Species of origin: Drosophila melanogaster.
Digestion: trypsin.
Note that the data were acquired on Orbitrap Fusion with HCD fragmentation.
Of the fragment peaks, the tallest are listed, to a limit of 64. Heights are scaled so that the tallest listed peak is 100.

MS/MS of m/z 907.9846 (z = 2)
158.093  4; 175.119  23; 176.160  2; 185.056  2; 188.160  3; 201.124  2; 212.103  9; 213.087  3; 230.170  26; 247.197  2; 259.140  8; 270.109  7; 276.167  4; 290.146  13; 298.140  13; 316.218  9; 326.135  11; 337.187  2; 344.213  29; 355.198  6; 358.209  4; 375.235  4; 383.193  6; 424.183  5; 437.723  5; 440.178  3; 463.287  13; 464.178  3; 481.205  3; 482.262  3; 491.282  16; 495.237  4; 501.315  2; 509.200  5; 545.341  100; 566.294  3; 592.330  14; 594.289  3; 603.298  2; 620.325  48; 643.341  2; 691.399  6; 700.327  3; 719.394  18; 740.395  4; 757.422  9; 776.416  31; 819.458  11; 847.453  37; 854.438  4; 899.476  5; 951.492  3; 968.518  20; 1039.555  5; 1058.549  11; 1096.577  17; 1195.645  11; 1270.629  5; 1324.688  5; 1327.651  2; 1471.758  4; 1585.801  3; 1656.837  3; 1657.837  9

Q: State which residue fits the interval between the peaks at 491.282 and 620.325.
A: Here the gap is 129.043, a match for glutamate (E) with its residue mass of 129.043.

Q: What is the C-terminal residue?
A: Arginine, R.

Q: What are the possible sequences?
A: [TMT6plex]-NFEVGAPNPDGIVTR
Estimated probability: 99%

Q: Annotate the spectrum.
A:
m/z 175.119: y1+
m/z 276.167: y2+
m/z 375.235: y3+
m/z 545.341: y5+
m/z 757.422: y7+
m/z 968.518: y9+
m/z 1039.555: y10+
m/z 1096.577: y11+
m/z 1195.645: y12+
m/z 1324.688: y13+
m/z 1471.758: y14+
m/z 344.213: b1+
m/z 491.282: b2+
m/z 620.325: b3+
m/z 719.394: b4+
m/z 776.416: b5+
m/z 847.453: b6+
m/z 1058.549: b8+
m/z 1270.629: b10+
m/z 1327.651: b11+
m/z 158.093: y1-NH3+
m/z 259.140: y2-NH3+
m/z 358.209: y3-NH3+
m/z 643.341: y6-NH3+
m/z 740.395: y7-NH3+
m/z 854.438: y8-NH3+
m/z 951.492: y9-NH3+
m/z 603.298: b3-NH3+
m/z 316.218: a1+
m/z 463.287: a2+
m/z 592.330: a3+
m/z 691.399: a4+
m/z 819.458: a6+
m/z 899.476: prec-NH3++
m/z 201.124: int(VT)
m/z 212.103: int(PN)
m/z 213.087: int(PD)
m/z 270.109: int(PDG)
m/z 383.193: int(PDGI)
m/z 424.183: int(PNPD)
m/z 481.205: int(PNPDG)
m/z 482.262: int(PDGIV)
m/z 594.289: int(PNPDGI)
m/z 230.170: cleaved tag

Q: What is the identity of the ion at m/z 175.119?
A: Assignment for m/z 175.119: y1+, i.e. the last residue (R), charge 1+.

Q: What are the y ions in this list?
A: y1, y2, y3, y5, y7, y9, y10, y11, y12, y13 and y14.

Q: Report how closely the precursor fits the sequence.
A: The calculated value is m/z 907.9836, and the resulting error is +1.2 ppm.

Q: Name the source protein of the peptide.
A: MIP06012p (CG10135, Q9VG26), residues 169 to 183.